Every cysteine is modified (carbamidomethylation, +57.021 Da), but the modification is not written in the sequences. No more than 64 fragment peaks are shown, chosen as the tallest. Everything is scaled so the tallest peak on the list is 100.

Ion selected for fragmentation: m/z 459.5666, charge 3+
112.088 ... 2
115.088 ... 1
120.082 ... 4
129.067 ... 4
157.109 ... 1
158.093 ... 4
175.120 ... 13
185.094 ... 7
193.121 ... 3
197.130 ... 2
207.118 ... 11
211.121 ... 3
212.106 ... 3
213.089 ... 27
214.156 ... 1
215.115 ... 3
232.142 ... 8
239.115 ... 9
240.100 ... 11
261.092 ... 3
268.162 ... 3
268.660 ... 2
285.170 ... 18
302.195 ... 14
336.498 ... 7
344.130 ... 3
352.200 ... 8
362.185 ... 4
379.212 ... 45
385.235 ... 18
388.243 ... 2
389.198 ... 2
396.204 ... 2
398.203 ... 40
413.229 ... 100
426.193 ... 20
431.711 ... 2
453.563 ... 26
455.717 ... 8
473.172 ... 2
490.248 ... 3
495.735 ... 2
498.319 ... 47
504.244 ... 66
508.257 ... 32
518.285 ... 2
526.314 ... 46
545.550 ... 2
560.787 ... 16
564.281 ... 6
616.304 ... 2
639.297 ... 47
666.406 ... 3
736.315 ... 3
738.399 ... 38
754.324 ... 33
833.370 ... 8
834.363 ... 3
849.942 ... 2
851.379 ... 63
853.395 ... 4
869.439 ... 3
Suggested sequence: RQQLPDMEFGR (confidence 99%)
Elemental formula: C58H93N19O18S
Theoretical neutral mass: 1375.6667 Da
Mass error: +8.2 ppm
Share of listed intensity explained: 73%
Protein: Peptidylprolyl isomerase domain and WD repeat-containing protein 1 (PPWD1, Q96BP3)
Species: Homo sapiens
Order not shown by the fragments: R1-Q2
Ions assigned:
112.088 Imm-R-NH3
120.082 Imm-F
157.109 y1-H2O
158.093 y1-NH3
175.120 y1
185.094 internal-PD-CO
207.118 b3 2+
213.089 internal-PD
215.115 y2-NH3
232.142 y2
261.092 internal-ME
285.170 b2
344.130 internal-PDM
362.185 y3-NH3
379.212 y3
385.235 a3
396.204 b3-NH3
413.229 b3
426.193 y7 2+
453.563 parent-H2O 3+
473.172 internal-PDME
490.248 y4-H2O
498.319 a4
508.257 y4
526.314 b4
639.297 y5
736.315 y6-H2O
738.399 b6
754.324 y6
833.370 y7-H2O
851.379 y7
869.439 b7

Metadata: Sample: Homo sapiens. The technique used to fragment the peptides was HCD.